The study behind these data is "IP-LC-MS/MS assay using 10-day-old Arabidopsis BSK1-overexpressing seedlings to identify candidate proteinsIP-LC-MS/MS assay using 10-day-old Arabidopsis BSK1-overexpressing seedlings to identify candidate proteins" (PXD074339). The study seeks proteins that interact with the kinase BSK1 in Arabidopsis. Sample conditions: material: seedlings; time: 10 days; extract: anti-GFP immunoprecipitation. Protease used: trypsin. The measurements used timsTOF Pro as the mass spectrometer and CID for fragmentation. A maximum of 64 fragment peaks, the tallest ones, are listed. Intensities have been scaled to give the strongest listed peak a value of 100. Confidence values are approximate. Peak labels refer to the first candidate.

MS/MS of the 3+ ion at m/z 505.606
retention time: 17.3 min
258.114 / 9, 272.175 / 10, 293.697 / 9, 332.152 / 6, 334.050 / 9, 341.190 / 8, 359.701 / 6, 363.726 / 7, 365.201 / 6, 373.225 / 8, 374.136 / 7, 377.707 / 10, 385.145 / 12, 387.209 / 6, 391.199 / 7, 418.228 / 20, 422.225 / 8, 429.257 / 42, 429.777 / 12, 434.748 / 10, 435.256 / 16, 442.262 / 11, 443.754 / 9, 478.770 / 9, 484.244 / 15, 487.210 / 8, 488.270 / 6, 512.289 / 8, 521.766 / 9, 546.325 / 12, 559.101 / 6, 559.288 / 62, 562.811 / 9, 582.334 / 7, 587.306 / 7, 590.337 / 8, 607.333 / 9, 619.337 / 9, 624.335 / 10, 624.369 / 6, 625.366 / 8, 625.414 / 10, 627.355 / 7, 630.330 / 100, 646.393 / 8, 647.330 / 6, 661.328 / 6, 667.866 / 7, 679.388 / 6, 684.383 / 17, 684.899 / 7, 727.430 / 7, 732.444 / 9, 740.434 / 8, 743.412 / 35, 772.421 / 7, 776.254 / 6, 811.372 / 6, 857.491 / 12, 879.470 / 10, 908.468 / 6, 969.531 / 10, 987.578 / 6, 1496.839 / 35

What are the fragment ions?
m/z 630.330: y(6)
m/z 559.288: y(5)
m/z 743.412: y(7)
m/z 418.228: b(3)
m/z 684.383: y(12)++
m/z 546.325: b(4)
m/z 272.175: y(2)
m/z 377.707: b(6)-H2O++
m/z 434.748: b(7)-NH3++
m/z 969.531: y(9)
m/z 478.770: b(8)++
m/z 562.811: b(10)-H2O++
m/z 258.114: internal AGE
m/z 373.225: y(3)
m/z 625.366: b(5)-H2O
m/z 627.355: y(11)++
m/z 772.421: b(6)

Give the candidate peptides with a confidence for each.
  FNRKPELAGETPR: secure, 99%

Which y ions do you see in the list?
y2, y3, y5, y6, y7, y9, y11 and y12.